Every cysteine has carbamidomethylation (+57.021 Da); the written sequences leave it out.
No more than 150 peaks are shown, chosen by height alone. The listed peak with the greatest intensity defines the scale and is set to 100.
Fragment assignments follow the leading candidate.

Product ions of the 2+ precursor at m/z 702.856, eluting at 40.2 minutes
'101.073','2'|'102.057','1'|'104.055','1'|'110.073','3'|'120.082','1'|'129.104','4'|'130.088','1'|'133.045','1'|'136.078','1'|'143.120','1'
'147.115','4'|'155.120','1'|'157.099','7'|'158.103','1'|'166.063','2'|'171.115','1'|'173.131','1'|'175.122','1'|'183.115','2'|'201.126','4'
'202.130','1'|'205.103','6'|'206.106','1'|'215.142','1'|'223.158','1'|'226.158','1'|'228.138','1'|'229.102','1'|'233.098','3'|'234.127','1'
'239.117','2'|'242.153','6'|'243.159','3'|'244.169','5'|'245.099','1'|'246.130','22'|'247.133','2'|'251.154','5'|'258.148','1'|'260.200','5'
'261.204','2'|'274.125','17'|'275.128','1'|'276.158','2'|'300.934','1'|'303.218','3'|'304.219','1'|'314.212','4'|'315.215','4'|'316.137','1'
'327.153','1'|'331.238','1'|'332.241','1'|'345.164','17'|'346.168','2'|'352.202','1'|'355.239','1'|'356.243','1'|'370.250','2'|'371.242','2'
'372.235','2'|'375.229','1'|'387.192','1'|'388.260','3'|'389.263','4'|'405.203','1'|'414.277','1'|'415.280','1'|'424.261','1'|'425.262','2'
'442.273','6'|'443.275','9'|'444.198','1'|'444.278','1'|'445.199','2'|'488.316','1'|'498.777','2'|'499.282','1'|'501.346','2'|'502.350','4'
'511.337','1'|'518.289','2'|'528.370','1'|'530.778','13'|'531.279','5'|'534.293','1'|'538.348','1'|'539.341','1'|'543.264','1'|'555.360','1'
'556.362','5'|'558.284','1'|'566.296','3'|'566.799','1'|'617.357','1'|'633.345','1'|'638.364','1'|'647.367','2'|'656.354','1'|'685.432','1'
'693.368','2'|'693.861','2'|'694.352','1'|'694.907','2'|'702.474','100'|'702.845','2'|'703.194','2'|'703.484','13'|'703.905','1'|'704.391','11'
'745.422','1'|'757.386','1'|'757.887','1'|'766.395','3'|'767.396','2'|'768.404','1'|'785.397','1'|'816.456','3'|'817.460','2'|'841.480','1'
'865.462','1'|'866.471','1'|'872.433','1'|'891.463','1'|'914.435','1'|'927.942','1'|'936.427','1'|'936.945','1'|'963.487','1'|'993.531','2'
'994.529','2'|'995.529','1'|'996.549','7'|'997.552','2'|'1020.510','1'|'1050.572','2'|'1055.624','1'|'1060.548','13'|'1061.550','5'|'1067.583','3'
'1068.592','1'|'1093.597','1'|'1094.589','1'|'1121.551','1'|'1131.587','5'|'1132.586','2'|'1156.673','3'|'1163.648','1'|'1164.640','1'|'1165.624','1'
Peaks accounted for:
- 147.115: y1 +K
- 276.158: y2 +E
- 405.203: y3 +E
- 518.289: y4 +L
- 617.357: y5 +V
- 745.422: y6 +Q
- 816.456: y7 +A
- 963.487: y8 +M[Oxidation]
- 1060.548: y9 +P
- 530.778: y9^2+
- 1131.587: y10 +A
- 566.296: y10^2+
- 274.125: b2 +CL
- 345.164: b3 +A
- 129.104: y1-H2O
- 130.088: y1-NH3
- 258.148: y2-H2O
- 387.192: y3-H2O
- 996.549: y9-CH4SO
- 498.777: y9-CH4SO^2+
- 1067.583: y10-CH4SO
- 534.293: y10-CH4SO^2+
- 327.153: b3-H2O
- 133.045: a1
- 246.130: a2
- 316.137: APM[Oxidation] internal
- 444.198: PM[Oxidation]AQ internal
- 543.264: PM[Oxidation]AQV internal
- 656.354: PM[Oxidation]AQVL internal
- 101.073: Q immonium
- 102.057: E immonium
- 104.055: M immonium
- 247.133: a2 isotope
- 275.128: b2 isotope
- 346.168: b3 isotope
- 499.282: y9-CH4SO^2+ isotope
- 531.279: y9^2+ isotope
- 566.799: y10^2+ isotope
- 817.460: y7 isotope
- 997.552: y9-CH4SO isotope
- 1061.550: y9 isotope
- 1068.592: y10-CH4SO isotope
- 1132.586: y10 isotope
Sequence: CLAPM[Oxidation]AQVLEEK
Estimated probability: 99%
Formula: C59H101N15O20S2 | Monoisotopic mass: 1403.6789 Da | Explained intensity: 33% | Backbone bonds with an ion: 10 of 11 | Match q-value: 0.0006 | Protein match: Glyceraldehyde-3-phosphate dehydrogenase (gap, A0A2R7ZY66) | Protein positions: 155-166 | Residues whose order the peaks leave open: C1-L2

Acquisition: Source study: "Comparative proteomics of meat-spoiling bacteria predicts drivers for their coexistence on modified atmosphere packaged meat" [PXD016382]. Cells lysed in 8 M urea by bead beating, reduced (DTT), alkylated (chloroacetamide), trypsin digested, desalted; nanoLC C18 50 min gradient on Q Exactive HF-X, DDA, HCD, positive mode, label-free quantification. Recorded for this sample: material: bacterial cells; medium: meat simulation medium; time: exponential growth phase. Protease for the digest: trypsin. Instrument: Q Exactive HF-X (fragmentation by HCD).